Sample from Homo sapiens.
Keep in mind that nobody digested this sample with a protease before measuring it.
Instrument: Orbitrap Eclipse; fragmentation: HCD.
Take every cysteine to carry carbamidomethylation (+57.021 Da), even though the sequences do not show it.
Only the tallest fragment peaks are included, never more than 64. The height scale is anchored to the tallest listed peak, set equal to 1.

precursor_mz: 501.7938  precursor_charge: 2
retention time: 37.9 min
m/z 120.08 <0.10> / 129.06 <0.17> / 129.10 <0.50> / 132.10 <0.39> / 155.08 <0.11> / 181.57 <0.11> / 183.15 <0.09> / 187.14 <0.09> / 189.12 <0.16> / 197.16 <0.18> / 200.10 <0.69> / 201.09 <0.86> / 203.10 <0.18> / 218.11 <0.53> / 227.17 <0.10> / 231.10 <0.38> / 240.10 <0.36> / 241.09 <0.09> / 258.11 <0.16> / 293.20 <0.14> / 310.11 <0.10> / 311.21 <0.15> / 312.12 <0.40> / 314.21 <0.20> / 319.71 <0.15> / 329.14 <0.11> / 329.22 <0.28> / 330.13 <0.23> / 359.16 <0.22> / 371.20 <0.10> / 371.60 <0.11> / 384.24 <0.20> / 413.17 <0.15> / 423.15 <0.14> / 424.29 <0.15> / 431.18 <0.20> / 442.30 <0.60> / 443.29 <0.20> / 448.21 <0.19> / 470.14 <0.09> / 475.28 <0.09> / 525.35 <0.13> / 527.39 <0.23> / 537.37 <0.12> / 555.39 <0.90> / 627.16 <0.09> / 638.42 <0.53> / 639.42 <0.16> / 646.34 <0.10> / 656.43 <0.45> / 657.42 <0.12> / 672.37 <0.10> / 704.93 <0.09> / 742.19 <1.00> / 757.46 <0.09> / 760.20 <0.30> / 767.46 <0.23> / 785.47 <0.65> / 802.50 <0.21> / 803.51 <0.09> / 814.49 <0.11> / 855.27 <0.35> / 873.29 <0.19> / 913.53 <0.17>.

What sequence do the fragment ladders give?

The precursor sits at m/z 501.7938 with charge 2+, so the neutral mass is 1001.573 Da.

b ladder from the N-terminus, baseline proton = 1.007:
b(n) 329.22: +328.21 = residues not identified by this step
b(n) 442.30: +113.08 = L/I
b(n) 555.39: +113.09 = L/I
b(n) 656.43: +101.04 = T
b(n) 785.47: +129.04 = E
b(n) 913.53: +128.06 = Q
The whole peptide (MH+ - H2O) lies 71.04 above the last b ion, matching A

These singly charged ions give only part of the sequence: <gap 328.21>LLTEQA. I and L are not distinguished.

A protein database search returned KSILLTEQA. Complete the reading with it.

328.21 = KSI (calculated 328.211)
Whole peptide: calculated 1001.576 Da, measured 1001.573.

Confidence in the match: 99%
Annotated peaks:
200.10 y2-H2O
201.09 y2-NH3
203.10 internal-TE-CO
218.11 y2
227.17 internal-IL
231.10 internal-TE
240.10 internal-EQ-H2O
258.11 internal-EQ
311.21 b3-H2O
314.21 internal-SIL
319.71 b6-H2O++
329.14 y3-H2O
329.22 b3
330.13 y3-NH3
359.16 internal-TEQ
384.24 b7-H2O++
424.29 b4-H2O
431.18 y4-NH3
442.30 b4
527.39 a5
537.37 b5-H2O
555.39 b5
638.42 b6-H2O
639.42 b6-NH3
656.43 b6
767.46 b7-H2O
785.47 b7
913.53 b8